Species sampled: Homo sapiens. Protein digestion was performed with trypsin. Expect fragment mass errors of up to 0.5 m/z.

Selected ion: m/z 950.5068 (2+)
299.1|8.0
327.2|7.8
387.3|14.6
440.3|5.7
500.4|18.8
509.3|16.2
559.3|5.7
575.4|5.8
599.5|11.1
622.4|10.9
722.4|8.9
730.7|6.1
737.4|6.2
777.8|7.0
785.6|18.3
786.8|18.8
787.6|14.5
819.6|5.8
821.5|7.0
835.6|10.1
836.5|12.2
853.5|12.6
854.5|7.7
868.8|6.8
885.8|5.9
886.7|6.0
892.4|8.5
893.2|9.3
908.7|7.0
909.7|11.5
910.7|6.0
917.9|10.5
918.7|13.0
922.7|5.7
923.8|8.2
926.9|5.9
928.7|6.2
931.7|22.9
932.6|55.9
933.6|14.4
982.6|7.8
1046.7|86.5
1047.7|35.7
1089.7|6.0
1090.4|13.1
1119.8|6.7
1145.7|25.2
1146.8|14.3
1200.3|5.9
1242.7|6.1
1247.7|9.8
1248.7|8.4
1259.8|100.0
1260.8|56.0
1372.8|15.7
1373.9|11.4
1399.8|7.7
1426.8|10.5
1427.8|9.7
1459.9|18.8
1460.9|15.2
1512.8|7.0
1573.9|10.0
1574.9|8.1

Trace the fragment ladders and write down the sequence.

The neutral mass calculated from the precursor m/z 950.5068 and charge 2+ is 1898.999 Da.

Reading from the C-terminal end, the y series starts at water plus a proton (19.018):
y ion 387.3: +368.3 = a gap that this step does not resolve
y ion 500.4: +113.1 = L/I
y ion 599.5: +99.1 = V
y ion 785.6: +186.1 = possibly W, or A + D, or E + G, or S + V
y ion 932.6: +147.0 = a gap consistent with F, or M(+15.99)
y ion 1046.7: +114.1 = N
y ion 1145.7: +99.0 = V
y ion 1260.8: +115.1 = D
y ion 1373.9: +113.1 = L/I
y ion 1460.9: +87.0 = S
y ion 1573.9: +113.0 = L/I
Delta mass, final y ion to intact peptide (MH+): 326.1 = a gap consistent with Y + Y

b series, reading in from the N-terminus, initial value a proton (1.007):
b2 327.2: +326.2 = a gap consistent with Y + Y
b3 440.3: +113.1 = L/I
b ion 854.5: +414.2 = a gap that this step does not resolve

Putting the steps together: [326.2]LSLDVN[147.0][186.1]VL[368.3]. This is not a full sequence. L stands for leucine or isoleucine, which have the same mass.

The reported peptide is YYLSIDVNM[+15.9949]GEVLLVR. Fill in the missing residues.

326.2 Da is YY, whose residues add up to 326.127.
147.0 Da is M[+15.9949], whose residues add up to 147.035.
186.1 Da is GE, whose residues add up to 186.064.
368.3 Da is LVR, whose residues add up to 368.254.
Peptide mass: 1898.981 Da (calculated).

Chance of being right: 90%
Annotated peaks: [(387.3, "y3+"), (500.4, "y4+"), (599.5, "y5+"), (785.6, "y7+"), (932.6, "y8+"), (1046.7, "y9+"), (1145.7, "y10+"), (1260.8, "y11+"), (1373.9, "y12+"), (1460.9, "y13+"), (1573.9, "y14+"), (787.6, "y14++"), (327.2, "b2+"), (440.3, "b3+"), (854.5, "b7+"), (1242.7, "y11-H2O+"), (509.3, "b4-H2O+"), (622.4, "b5-H2O+"), (737.4, "b6-H2O+"), (836.5, "b7-H2O+"), (299.1, "a2+"), (933.6, "y8+ 13C"), (1047.7, "y9+ 13C"), (1146.8, "y10+ 13C"), (1574.9, "y14+ 13C")]